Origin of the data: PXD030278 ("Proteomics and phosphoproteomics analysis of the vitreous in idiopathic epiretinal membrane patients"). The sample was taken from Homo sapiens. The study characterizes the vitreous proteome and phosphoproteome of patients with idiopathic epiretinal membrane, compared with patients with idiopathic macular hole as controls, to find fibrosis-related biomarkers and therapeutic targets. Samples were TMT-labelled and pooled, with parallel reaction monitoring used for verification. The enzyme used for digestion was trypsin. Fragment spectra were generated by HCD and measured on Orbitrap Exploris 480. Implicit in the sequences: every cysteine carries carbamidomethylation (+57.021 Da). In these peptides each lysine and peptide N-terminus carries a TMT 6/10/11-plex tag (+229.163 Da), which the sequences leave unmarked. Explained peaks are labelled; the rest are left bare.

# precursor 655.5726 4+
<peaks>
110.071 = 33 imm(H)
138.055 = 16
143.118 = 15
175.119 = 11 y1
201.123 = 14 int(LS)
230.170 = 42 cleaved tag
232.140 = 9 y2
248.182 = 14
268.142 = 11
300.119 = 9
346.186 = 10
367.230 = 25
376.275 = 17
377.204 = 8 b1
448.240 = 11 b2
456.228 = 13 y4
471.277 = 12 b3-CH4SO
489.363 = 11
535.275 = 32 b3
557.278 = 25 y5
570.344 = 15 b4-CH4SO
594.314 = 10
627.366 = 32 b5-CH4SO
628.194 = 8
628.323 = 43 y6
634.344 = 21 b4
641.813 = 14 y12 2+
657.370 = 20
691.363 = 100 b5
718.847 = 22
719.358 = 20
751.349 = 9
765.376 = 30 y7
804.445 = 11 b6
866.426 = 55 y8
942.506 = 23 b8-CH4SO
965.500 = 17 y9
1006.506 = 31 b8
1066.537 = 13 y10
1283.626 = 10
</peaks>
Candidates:
1. M(+15.99)ASVGLSDIAM(+15.99)DTTVTHATSHGR - 0.99
Chemical formula: C104[13C]4H180N31[15N]O39S2
Calculated mass: 2618.2631 Da
Mass error: -0.7 ppm
Bonds covered: 17 of 22
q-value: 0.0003
Source protein: Basement membrane-specific heparan sulfate proteoglycan core protein (HSPG2, P98160)
Location: 702-724
Observed mass: 2618.261 Da